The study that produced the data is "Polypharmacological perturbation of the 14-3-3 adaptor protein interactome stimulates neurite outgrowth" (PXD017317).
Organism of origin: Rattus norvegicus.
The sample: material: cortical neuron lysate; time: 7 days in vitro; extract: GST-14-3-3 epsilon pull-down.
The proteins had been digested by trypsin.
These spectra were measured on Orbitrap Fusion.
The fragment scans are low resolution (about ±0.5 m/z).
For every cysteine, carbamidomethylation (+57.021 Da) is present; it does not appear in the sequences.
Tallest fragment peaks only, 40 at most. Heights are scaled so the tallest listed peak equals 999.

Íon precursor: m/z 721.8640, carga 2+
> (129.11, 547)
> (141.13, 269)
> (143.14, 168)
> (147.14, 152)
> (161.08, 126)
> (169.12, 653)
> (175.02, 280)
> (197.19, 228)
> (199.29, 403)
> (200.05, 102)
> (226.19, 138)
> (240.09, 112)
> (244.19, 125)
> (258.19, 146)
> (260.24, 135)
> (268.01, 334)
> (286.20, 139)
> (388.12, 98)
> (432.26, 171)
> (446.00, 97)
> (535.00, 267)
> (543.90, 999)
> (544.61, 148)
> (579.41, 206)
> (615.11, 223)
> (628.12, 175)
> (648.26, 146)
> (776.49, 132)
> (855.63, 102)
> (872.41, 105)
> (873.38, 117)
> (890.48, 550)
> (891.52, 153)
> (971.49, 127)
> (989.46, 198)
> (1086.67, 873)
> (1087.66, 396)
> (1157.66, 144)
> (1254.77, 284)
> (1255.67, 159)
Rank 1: STPAPVNQTDREK, firm, 99%
Modifications: none
Molecular formula: C59H99N19O23
Precursor error: -1.9 ppm
Intensity explained: 65%
Bonds covered: 9 of 12
Measured neutral mass: 1441.713 Da
Explained peaks: 129.11 = y1-H2O, 147.14 = y1, 161.08 = a2, 258.19 = a3 or y2-H2O, 268.01 = b3-H2O, 286.20 = b3, 432.26 = y3, 446.00 = y7 2+, 543.90 = y9 2+, 579.41 = y10 2+, 628.12 = y11 2+, 648.26 = y5, 776.49 = y6, 872.41 = y7-H2O, 873.38 = y7-NH3, 890.48 = y7, 891.52 = y7 iso1, 971.49 = y8-H2O, 989.46 = y8, 1086.67 = y9, 1087.66 = y9 iso1, 1157.66 = y10, 1254.77 = y11, 1255.67 = y11 iso1